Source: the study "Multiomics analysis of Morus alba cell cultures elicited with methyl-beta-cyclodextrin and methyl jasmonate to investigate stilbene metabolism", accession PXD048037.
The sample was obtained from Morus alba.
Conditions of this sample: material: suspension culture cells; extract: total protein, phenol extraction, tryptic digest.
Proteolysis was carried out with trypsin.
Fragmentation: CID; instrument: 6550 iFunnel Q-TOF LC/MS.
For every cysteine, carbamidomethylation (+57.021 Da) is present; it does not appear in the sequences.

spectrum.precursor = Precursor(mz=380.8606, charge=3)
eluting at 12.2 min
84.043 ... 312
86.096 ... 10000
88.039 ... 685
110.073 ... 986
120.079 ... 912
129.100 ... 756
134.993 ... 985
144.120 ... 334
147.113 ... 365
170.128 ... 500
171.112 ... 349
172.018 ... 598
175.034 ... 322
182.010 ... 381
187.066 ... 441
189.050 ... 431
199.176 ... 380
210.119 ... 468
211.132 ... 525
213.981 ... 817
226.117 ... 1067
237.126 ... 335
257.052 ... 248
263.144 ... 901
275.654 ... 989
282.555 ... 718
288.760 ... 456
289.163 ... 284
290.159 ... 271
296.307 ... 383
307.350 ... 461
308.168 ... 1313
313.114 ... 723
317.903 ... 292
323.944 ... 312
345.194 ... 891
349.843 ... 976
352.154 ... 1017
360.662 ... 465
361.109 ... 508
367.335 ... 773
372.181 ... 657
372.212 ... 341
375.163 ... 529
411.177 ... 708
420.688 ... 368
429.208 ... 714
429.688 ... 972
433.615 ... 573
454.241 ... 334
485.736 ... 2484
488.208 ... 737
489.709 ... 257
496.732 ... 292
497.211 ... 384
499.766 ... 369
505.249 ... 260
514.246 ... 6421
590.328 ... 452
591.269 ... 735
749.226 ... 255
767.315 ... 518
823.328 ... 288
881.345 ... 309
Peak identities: y1 +K at 147.113; y6^2+ at 360.662; b3 +HGL at 308.168; b4^2+ +L at 211.132; y3-NH3 at 372.181; y6-NH3^2+ at 352.154; b3-H2O at 290.159; immonium E-H2O at 84.043; immonium L/I at 86.096; immonium D at 88.039; immonium H at 110.073
Putative peptide: HGLLDESQNK
How sure: leaning, 65%
Competing matches: another sequence or form (doubtful, 35%)